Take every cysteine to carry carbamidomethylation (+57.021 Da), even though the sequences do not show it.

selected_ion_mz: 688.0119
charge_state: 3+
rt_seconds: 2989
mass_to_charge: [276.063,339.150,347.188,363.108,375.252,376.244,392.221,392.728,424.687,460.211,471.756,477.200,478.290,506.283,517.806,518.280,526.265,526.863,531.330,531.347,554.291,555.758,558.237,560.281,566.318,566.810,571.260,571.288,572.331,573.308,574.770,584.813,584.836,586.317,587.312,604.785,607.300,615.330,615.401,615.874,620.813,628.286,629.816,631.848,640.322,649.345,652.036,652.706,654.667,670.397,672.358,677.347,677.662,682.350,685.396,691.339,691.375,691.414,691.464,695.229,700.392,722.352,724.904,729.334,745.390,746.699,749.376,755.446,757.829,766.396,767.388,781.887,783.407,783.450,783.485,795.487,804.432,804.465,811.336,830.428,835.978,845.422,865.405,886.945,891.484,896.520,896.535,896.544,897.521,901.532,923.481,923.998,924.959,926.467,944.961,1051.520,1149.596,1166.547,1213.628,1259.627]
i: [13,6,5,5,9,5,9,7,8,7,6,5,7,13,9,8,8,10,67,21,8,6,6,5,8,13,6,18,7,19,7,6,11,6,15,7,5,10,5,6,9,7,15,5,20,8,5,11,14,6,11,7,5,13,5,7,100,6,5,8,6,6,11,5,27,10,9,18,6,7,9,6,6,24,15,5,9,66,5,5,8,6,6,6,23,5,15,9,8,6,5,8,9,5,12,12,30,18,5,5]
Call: SESRLPLLDCSLCGVTVR
Confidence in the match: tentative
Other possibilities: SESRIPLLDCSLCGVTVR [tentative]
Matched peaks (top candidate): 392.221 b7²⁺, 460.211 b4, 506.283 b9²⁺, 526.265 y9²⁺, 531.330 y5, 573.308 b5, 574.770 y10-H2O²⁺, 620.813 b11-H2O²⁺, 629.816 b11²⁺, 640.322 y11²⁺, 677.347 b12-H2O²⁺, 682.350 prec-NH3³⁺, 691.375 y6, 745.390 y13²⁺, 755.446 a7, 783.450 b7, 804.432 y7, 891.484 y8, 896.520 b8, 923.481 y16²⁺, 1051.520 y9, 1166.547 y10

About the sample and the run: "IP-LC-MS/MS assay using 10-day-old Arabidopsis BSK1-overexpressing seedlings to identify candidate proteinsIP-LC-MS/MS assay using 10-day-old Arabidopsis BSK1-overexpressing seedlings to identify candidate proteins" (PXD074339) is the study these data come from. The sample material stems from Arabidopsis thaliana. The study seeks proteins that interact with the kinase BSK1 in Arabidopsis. Experimental condition: material: seedlings; time: 10 days; extract: anti-GFP immunoprecipitation. The digestion used trypsin. Data were collected with CID fragmentation on timsTOF Pro.